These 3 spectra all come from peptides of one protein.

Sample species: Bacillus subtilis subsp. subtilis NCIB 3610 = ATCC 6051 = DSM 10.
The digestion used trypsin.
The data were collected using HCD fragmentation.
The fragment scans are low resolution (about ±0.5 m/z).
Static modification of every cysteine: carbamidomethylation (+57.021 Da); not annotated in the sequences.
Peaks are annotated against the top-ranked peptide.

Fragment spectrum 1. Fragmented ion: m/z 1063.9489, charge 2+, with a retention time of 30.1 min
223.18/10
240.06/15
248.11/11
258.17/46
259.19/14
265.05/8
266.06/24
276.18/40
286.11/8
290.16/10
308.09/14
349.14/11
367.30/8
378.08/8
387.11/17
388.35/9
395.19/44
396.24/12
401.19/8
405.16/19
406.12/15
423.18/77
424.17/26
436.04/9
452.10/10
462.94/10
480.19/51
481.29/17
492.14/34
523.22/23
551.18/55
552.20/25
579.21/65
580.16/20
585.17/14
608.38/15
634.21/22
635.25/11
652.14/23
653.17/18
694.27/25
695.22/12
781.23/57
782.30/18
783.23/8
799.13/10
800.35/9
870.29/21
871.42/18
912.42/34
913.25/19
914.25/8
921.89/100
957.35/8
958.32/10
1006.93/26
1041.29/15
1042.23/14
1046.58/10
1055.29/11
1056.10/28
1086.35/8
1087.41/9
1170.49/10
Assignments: 276.18 is y2 +EK; 492.14 is y4 +SE; 579.21 is y5 +S; 694.27 is y6 +D; 781.23 is y7 +S; 912.42 is y8 +M; 1041.29 is y9 +E; 1170.49 is y10 +E; 286.11 is b3 +DGI; 423.18 is b4 +H; 480.19 is b5 +G; 551.18 is b6 +A; 652.14 is b7 +T; 870.29 is b9 +FA; 957.35 is b10 +S; 1086.35 is b11 +E; 608.38 is b12(2+) +E; 387.11 is y3-H2O; 634.21 is b7-H2O; 258.17 is a3; 395.19 is a4; 452.10 is a5; 523.22 is a6; 405.16 is y3 or b4-H2O; 424.17 is b4 13C; 481.29 is b5 13C; 552.20 is b6 13C; 580.16 is y5 13C; 635.25 is b7-H2O 13C; 695.22 is y6 13C; 782.30 is y7 13C; 913.25 is y8 13C
Peptide: DGIHGATFASEEMSDSSEEK, almost certain

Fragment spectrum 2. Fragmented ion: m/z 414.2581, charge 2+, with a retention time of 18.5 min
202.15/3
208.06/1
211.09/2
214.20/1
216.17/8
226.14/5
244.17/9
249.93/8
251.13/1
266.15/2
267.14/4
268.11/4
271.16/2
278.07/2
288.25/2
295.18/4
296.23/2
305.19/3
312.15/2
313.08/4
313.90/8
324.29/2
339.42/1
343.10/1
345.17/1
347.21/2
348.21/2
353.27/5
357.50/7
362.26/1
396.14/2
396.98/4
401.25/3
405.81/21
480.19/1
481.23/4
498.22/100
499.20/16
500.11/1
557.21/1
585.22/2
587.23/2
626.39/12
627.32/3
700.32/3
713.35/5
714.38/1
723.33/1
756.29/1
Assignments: 288.25 is y2 +LR; 401.25 is y3 +I; 498.22 is y4 +P; 249.93 is y4(2+); 626.39 is y5 +K; 713.35 is y6 +S; 202.15 is b2 +NS; 271.16 is y2-NH3; 481.23 is y4-NH3; 313.08 is b3-NH3; 499.20 is y4 13C; 627.32 is y5 13C; 714.38 is y6 13C
Peptide: NSKPILR, almost certain

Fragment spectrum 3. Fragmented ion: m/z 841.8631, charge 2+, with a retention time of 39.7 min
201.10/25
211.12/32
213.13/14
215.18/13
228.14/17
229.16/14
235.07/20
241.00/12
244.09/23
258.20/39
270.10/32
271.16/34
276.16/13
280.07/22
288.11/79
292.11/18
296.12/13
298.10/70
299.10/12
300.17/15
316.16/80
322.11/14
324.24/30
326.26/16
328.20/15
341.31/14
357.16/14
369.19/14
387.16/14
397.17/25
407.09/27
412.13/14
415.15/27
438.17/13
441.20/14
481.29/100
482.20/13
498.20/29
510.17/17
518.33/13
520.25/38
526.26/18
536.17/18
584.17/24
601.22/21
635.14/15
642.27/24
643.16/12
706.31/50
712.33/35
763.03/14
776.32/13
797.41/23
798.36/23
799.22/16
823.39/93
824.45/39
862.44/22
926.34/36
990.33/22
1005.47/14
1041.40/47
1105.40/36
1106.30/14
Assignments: 584.17 is y4; 862.44 is y6 +YD; 990.33 is y7 +Q; 1105.40 is y8 +D; 316.16 is b2 +EW; 415.15 is b3 +V; 298.10 is b2-H2O; 397.17 is b3-H2O; 288.11 is a2; 387.16 is a3; 1106.30 is y8 13C
Peptide: EWVYDQYDYM[+15.9949]VR, almost certain

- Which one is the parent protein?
  Phosphoribosylformylglycinamidine synthase subunit PurL (purL, P12042).

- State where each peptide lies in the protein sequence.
  NSKPILR (59-65), DGIHGATFASEEMSDSSEEK (221-240), EWVYDQYDYMVR (424-435).

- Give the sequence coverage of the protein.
  39 of the 742 residues, or 5%.